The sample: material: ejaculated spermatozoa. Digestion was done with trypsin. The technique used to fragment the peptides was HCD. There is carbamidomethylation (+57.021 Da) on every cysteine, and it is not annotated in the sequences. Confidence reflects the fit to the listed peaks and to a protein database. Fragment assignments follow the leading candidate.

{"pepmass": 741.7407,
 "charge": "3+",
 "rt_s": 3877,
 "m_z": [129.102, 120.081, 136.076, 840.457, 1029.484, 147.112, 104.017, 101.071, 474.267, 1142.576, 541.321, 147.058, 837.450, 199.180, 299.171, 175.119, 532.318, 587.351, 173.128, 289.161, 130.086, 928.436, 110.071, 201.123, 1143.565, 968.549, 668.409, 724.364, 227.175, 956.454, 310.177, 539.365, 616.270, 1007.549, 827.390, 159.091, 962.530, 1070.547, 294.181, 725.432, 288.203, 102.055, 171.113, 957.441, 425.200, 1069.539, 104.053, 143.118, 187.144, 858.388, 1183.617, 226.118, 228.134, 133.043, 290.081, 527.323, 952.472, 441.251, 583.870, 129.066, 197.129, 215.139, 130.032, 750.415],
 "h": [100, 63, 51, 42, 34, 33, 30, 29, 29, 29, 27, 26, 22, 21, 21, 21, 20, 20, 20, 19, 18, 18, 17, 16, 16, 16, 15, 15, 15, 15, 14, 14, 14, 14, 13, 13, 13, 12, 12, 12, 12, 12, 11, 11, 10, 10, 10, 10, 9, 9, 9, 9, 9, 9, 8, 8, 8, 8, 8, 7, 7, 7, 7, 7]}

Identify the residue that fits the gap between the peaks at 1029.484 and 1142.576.
A difference of 113.092 is observed; it matches leucine or isoleucine (L/I), residue mass 113.084.

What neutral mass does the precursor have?
Using (m/z − 1.00728) × 3, the mass is 2222.200 Da.

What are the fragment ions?
y1 at 147.112 | y2 at 294.181 | y3 at 441.251 | y7 at 827.390 | y8 at 928.436 | y9 at 1029.484 | y10 at 1142.576 | b5 at 539.365 | b6 at 668.409 | b7 at 725.432 | b8 at 840.457 | b9 at 968.549 | b10^2 at 541.321 | y1-18 at 129.102 | y1-17 at 130.086 | b2-17^2 at 120.081 | b10-18^2 at 532.318 | imm. E at 102.055

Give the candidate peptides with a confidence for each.
RVIGLEGDKILTTSPSDFFK - 99%

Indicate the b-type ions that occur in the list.
b5, b6, b7, b8, b9 and b10.

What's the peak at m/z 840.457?
At m/z 840.457 the ion is b8, which denotes the first 8 residues (RVIGLEGD), charge 1+.

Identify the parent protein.
Mitochondrial inner membrane protease subunit 1 (IMMP1L, Q96LU5), residues 84 to 103.

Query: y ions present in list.
y1, y2, y3, y7, y8, y9 and y10.